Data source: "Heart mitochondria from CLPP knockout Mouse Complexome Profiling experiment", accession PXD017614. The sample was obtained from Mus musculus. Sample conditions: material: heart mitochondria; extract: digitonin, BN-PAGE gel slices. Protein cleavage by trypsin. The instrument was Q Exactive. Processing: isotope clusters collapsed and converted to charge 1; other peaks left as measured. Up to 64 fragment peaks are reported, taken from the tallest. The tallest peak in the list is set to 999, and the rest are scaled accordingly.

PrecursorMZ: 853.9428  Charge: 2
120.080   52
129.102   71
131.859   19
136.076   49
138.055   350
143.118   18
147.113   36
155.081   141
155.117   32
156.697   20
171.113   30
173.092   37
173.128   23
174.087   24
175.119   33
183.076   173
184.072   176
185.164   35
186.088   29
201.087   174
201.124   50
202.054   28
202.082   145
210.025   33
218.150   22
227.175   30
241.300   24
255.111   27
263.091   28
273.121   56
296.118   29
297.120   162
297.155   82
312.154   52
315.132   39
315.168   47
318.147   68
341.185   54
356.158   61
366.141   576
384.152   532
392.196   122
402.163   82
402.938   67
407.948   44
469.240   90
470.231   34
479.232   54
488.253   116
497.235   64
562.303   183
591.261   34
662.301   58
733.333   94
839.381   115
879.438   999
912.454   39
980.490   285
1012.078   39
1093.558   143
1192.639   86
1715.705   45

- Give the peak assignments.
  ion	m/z
y1-H2O	129.102
Y immonium	136.076
int GL-CO	143.118
y1	147.113
int PG	155.081
int GL	171.113
a2	173.092
int NS-CO	174.087
b2-H2O	183.076
int NS-H2O	184.072
int AN	186.088
b2	201.087
y2-NH3	201.124
int NS	202.082
y2	218.150
int ANS-H2O	255.111
int ANS	273.121
b3-H2O	297.120
int NSI-H2O	297.155
b3	315.132
int NSI	315.168
int PGY	318.147
b4-H2O	384.152
y4	392.196
b4	402.163
y5-NH3	488.253
b5-H2O	497.235
y6	562.303
int PGYGLC	591.261
y9	879.438
y10	980.490
y11	1093.558
y12	1192.639

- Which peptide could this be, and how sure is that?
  {"EANSIVITPGYGLCAAK": "secure, 99%"}

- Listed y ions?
  y1, y2, y4, y6, y9, y10, y11 and y12.

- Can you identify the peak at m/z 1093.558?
  The ion observed at m/z 1093.558 is y11. It represents the last 11 residues (ITPGYGLCAAK), charge 1+.